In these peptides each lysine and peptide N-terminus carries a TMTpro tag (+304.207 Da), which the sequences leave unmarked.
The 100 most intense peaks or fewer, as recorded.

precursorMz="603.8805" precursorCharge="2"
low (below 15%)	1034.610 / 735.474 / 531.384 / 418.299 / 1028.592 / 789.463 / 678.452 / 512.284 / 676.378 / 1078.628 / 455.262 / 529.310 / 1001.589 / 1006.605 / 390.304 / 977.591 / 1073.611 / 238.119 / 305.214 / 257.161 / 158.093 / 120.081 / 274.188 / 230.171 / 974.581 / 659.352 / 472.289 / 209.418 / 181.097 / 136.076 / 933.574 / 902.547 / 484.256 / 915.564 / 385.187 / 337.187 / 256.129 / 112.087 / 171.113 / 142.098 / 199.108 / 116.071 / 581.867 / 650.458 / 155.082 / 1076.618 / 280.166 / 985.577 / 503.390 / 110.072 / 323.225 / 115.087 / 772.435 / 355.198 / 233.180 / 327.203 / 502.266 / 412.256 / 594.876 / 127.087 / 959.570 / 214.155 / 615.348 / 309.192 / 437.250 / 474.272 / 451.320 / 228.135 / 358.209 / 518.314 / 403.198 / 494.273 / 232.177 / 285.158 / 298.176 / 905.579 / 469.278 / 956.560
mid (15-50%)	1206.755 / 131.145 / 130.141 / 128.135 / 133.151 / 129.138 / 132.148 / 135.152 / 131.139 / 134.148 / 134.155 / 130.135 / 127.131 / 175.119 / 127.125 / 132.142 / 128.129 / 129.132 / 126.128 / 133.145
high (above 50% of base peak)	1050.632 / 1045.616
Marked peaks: y1 = 175.119, y2 = 274.188, y4 = 472.289, y5 = 529.310, y6 = 676.378, y7 = 789.463, b1 = 418.299, b2 = 531.384, b3 = 678.452, b4 = 735.474, b6 = 933.574, y1-17 = 158.093, y2-17 = 257.161, y3-17 = 358.209, y4-17 = 455.262, y4-17^2 = 228.135, y5-17 = 512.284, y6-17 = 659.352, y7-17 = 772.435, b6-18 = 915.564, a1 = 390.304, a2 = 503.390, a3 = 650.458, a6 = 905.579, parent-18^2 = 594.876, parent = 1206.755, internal-GPT-18 = 238.119, internal-GPT = 256.129, internal-PTV-18 = 280.166, internal-PTV = 298.176, internal-GPTV = 355.198, internal-FGPT = 403.198, Imm-R-17 = 112.087, Imm-F = 120.081, whole tag = 305.214, tag reporter = 126.128, tag reporter = 127.125, tag reporter = 127.131, tag reporter = 128.129, tag reporter = 128.135, tag reporter = 129.132, tag reporter = 129.138, tag reporter = 130.135, tag reporter = 130.141, tag reporter = 131.139, tag reporter = 131.145, tag reporter = 132.142, tag reporter = 132.148, tag reporter = 133.145, tag reporter = 133.151, tag reporter = 134.148, tag reporter = 134.155, tag reporter = 135.152
Possible identities:
#1 LLFGPTVR [99%]
Modifications: only the fixed ones | Chemical formula: C51[13C]7H96N12[15N]2O13 | Calculated monoisotopic mass: 1205.7457 Da | Precursor mass error: +0.6 ppm | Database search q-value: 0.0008 | Stretches of unproven order: P5-T6

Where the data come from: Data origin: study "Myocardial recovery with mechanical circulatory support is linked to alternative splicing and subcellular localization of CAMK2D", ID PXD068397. Taxon: Homo sapiens. The peptides result from digestion with trypsin. Note that the instrument was Q Exactive HF-X. Fragment peaks have been charge-reduced to 1+ wherever their charge could be determined.